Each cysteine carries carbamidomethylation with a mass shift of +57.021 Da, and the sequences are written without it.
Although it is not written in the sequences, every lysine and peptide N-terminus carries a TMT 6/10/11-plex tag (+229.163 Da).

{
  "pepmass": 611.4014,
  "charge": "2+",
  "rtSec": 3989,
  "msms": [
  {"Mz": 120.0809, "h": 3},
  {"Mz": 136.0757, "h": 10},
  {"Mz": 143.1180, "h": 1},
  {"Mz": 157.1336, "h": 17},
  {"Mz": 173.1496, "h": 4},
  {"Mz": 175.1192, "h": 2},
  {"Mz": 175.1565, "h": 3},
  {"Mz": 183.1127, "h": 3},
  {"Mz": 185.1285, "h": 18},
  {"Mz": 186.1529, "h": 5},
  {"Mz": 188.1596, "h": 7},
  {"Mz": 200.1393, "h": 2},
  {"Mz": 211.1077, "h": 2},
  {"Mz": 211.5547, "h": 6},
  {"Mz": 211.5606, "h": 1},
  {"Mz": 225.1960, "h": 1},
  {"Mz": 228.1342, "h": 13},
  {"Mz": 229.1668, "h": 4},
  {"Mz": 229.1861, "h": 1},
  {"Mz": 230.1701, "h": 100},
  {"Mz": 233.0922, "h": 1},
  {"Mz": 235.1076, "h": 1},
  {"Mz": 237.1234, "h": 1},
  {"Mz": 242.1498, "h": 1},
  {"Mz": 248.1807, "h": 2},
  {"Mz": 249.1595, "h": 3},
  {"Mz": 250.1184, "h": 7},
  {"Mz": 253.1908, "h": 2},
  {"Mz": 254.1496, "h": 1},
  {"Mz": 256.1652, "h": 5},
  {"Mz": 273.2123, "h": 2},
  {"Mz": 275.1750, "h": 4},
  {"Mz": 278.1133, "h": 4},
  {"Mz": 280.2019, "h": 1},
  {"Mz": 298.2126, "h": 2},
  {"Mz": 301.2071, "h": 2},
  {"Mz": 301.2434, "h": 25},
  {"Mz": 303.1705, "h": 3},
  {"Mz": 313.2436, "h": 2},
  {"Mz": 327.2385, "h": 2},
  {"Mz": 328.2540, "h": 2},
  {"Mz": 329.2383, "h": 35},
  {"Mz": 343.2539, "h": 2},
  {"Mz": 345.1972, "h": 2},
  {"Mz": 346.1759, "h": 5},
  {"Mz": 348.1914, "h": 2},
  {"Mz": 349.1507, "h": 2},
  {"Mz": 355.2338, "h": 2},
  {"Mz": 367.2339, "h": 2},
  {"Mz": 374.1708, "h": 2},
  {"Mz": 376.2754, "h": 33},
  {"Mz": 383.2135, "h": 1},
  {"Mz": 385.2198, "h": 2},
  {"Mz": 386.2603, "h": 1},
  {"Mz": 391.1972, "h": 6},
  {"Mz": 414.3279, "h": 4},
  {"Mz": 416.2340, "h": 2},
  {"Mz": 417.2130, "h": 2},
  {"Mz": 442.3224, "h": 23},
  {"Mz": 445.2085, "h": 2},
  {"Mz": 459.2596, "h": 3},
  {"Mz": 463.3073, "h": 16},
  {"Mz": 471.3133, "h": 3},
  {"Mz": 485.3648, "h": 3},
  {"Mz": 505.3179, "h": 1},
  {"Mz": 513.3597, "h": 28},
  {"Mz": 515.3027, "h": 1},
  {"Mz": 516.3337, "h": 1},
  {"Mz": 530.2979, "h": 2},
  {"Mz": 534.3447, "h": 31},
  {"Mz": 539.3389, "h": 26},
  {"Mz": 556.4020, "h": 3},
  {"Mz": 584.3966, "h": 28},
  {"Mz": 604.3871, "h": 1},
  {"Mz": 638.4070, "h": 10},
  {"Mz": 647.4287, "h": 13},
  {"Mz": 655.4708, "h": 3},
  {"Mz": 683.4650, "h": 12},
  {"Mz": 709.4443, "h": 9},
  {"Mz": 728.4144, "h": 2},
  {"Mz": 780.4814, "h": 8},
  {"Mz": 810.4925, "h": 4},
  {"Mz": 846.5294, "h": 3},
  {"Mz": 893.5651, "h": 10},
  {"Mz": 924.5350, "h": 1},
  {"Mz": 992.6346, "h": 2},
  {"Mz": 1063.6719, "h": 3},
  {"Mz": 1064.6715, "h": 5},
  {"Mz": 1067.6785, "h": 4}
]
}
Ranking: {"VLAAVYK": "99%"}
Modified residues: only the fixed ones; Monoisotopic mass: 1220.7898 Da; Share of listed intensity explained: 64%; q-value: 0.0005; Precursor neutral mass: 1220.788 Da; Order taken from the database: none
What each peak is: 230.17 tag ion, 329.24 b1, 376.28 y1, 513.36 b3, 584.40 b4, 539.34 y2, 301.24 a1, 442.32 b2, 185.13 internal LA, 157.13 internal LA-CO, 683.47 b5, 136.08 Y immonium, 638.41 y3, 893.57 y6, 709.44 y4, 780.48 y5, 256.17 internal LAA, 414.33 a2, 556.40 a4, 485.36 a3, 655.47 a5, 846.53 b6, 355.23 internal LAAV, 242.15 internal AAV

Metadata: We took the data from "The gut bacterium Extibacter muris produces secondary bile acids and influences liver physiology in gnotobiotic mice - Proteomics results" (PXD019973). In terms of species, the sample is from Mus musculus. Recorded for this sample: material: liver. Proteins were subjected to digestion with trypsin. The mass spectrometer was Q Exactive HF.